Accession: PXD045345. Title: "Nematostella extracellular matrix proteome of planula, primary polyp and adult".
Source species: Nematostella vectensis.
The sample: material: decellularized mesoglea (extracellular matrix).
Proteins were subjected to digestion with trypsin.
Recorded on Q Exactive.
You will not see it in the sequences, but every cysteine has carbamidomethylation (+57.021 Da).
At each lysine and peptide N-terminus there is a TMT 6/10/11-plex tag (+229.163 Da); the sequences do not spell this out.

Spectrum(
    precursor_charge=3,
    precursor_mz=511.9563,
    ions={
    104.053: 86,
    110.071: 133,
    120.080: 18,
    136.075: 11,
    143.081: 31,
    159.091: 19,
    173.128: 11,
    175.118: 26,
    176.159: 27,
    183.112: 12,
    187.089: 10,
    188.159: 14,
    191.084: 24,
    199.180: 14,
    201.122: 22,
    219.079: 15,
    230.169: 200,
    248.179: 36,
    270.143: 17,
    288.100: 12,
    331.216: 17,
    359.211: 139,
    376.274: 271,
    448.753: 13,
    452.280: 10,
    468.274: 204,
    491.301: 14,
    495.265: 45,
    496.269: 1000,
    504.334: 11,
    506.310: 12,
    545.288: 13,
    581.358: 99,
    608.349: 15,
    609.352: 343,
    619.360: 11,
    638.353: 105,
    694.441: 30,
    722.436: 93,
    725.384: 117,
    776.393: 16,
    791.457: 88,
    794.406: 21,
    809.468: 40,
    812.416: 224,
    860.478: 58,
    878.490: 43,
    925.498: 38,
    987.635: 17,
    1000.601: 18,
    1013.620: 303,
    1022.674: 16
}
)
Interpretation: EHILSSMMK
Chance of being right: 0.99
Modifications: only the fixed ones
Chemical formula: C61[13C]8H118N14[15N]2O18S2
Calculated mass: 1532.8461 Da
Precursor error: +0.7 ppm
Bonds covered: 7 of 8
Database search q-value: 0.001
Observed mass: 1532.847 Da
Residues whose order the peaks leave open: none
Peak identities:
immonium M	104.053
immonium H	110.071
LS-CO internal	173.128
LS-H2O internal	183.112
SM-CO internal	191.084
LS internal	201.122
SM internal	219.079
whole tag	230.169
a1	331.216
b1	359.211
y1	376.274
b6^2	448.753
a2	468.274
b2	496.269
a3	581.358
b3	609.352
y3	638.353
a4	694.441
b4	722.436
y4	725.384
b5-H2O	791.457
y5-H2O	794.406
b5	809.468
y5	812.416
b6-H2O	878.490
y6	925.498